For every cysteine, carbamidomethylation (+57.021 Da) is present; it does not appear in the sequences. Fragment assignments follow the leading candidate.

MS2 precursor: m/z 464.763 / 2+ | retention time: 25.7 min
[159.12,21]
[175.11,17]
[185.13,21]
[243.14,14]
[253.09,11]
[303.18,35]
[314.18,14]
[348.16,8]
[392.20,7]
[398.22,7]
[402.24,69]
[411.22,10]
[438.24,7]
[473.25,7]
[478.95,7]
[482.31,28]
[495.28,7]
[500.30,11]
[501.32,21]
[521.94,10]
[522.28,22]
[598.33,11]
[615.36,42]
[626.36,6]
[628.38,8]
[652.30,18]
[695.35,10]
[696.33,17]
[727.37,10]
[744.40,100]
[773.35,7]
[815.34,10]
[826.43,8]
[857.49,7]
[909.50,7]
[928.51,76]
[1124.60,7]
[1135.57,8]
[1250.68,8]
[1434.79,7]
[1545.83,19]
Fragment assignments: 303.18 (y3 +GAR), 402.24 (y4 +V), 501.32 (y5 +V), 615.36 (y6 +N), 744.40 (y7 +E), 857.49 (y8 +L), 185.13 (b2 +AL), 626.36 (b6), 598.33 (y6-NH3), 727.37 (y7-NH3)
Proposed peptide: ALENVVGAR, probability 99%
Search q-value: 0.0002; Neutral mass: 927.511 Da; Stretches of unproven order: G7-R9

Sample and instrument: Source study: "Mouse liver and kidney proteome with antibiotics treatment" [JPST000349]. The sample is from Mus musculus. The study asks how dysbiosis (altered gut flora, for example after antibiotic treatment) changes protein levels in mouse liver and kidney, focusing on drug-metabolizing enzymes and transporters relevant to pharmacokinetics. Conditions of this sample: material: kidney. Proteolysis was carried out with trypsin. The mass spectrometer used for acquisition was TripleTOF 5600.